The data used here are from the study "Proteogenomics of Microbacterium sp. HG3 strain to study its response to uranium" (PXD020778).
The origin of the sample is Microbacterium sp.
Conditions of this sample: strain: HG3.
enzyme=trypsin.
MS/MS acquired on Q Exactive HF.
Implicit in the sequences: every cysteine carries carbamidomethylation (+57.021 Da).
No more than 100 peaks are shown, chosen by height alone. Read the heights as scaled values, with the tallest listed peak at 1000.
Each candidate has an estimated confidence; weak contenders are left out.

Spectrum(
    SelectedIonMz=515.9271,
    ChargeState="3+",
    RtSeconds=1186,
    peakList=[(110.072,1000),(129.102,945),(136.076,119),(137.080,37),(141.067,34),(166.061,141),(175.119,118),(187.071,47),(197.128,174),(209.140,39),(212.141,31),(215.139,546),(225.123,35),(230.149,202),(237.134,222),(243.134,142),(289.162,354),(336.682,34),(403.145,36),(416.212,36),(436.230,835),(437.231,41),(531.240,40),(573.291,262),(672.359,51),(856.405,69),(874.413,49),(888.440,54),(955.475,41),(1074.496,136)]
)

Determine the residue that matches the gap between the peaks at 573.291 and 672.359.
Peak-to-peak difference 99.068; matches valine (V), residue mass 99.068.

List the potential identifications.
ELTKGETDVHFGGR (very strong, 99%)

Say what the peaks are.
110.072 → immonium H
436.230 → y4
215.139 → a2
289.162 → y3
573.291 → y5
237.134 → internal-VH
230.149 → internal-TK
243.134 → b2
1074.496 → y10
175.119 → y1
856.405 → b8-18
888.440 → y8
672.359 → y6
874.413 → b8
187.071 → internal-GE
437.231 → y4 M+1
955.475 → b9-18
209.140 → internal-VH-28
416.212 → internal-TKGE
403.145 → internal-GETD
225.123 → b2-18
336.682 → y6^2
212.141 → internal-TK-18

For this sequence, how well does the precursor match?
From the calculated m/z, 515.9267, an error of +0.7 ppm follows.